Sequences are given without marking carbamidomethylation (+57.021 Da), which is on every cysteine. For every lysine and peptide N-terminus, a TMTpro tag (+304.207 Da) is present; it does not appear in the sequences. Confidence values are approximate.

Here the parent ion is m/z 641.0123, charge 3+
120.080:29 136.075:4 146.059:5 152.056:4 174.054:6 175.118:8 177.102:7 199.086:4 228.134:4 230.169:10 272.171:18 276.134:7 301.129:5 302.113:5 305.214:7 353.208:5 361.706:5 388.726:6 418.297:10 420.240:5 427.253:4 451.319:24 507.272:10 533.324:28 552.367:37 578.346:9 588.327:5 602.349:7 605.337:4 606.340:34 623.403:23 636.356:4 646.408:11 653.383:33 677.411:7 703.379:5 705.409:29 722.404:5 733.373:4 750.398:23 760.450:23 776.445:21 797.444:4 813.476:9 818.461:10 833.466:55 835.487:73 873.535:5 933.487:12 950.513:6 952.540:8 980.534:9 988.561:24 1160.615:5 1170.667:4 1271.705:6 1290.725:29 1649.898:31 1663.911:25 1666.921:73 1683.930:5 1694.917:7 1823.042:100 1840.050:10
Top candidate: IDLNLDIS(+79.97)PQRPR [99%]
PTMs: phosphorylation on S8
Chemical formula: C74[13C]7H139N22[15N]2O27P
Monoisotopic mass: 1920.0155 Da
Bonds covered: 9 of 12
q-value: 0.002
Protein: Dual specificity mitogen-activated protein kinase kinase 7 (Map2k7, Q8CE90)
Residues: 28-40
Stretches of unproven order: I7-S8, P9-R11
Identified fragments: 175.118 y1, 272.171 y2, 653.383 y5, 418.297 b1, 533.324 b2, 646.408 b3, 760.450 b4, 873.535 b5, 988.561 b6, 636.356 y5-NH3, 722.404 y6-H3PO4, 361.706 y6-H3PO4^2+, 835.487 y7-H3PO4, 950.513 y8-H3PO4, 1290.725 y11-H3PO4, 703.379 y12-H3PO4^2+, 1170.667 b8-H3PO4, 776.445 b11-H3PO4^2+, 305.214 cleaved tag

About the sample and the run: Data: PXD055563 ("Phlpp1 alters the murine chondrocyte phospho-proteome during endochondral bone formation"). The sample derives from Mus musculus. Conditions of this sample: material: chondrocytes; extract: phosphopeptide enriched (Fe-NTA); fraction: 01. Enzyme used for proteolysis: trypsin. Instrument | Orbitrap Fusion Lumos.